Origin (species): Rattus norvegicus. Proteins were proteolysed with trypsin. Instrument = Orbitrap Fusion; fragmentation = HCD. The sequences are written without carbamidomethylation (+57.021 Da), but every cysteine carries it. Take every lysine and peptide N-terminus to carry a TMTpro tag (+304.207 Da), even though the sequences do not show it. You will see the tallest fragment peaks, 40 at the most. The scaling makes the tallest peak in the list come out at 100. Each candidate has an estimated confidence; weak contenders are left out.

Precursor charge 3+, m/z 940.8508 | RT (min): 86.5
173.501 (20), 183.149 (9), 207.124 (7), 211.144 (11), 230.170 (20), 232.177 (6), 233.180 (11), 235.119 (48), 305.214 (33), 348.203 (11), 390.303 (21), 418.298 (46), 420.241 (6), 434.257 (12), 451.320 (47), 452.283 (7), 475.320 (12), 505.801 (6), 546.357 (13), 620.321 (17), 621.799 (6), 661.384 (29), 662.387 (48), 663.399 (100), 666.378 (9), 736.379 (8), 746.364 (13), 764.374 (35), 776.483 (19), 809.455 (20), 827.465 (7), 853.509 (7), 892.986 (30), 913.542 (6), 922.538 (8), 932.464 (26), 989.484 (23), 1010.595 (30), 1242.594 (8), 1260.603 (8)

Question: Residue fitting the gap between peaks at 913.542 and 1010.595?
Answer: The residue matching the gap of 97.053 is proline (P), residue mass 97.053.

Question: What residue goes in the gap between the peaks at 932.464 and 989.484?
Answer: Gap 57.020: glycine (G), residue mass 57.021.

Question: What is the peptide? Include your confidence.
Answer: EADGSPAGPSSPLVGALPHLPDK
Probability: 99%

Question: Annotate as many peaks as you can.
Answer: 663.399 = y3, 235.119 = int PH, 451.320 = y1, 764.374 = b5, 305.214 = tag ion, 1010.595 = y6, 932.464 = b7, 989.484 = b8, 776.483 = y4, 620.321 = b3, 746.364 = b5-H2O, 434.257 = b1, 211.144 = int PL, 348.203 = int LPH, 183.149 = int PL-CO, 736.379 = a5, 1242.594 = b11-H2O, 1260.603 = b11, 207.124 = int PH-CO, 505.801 = y6^2, 913.542 = y5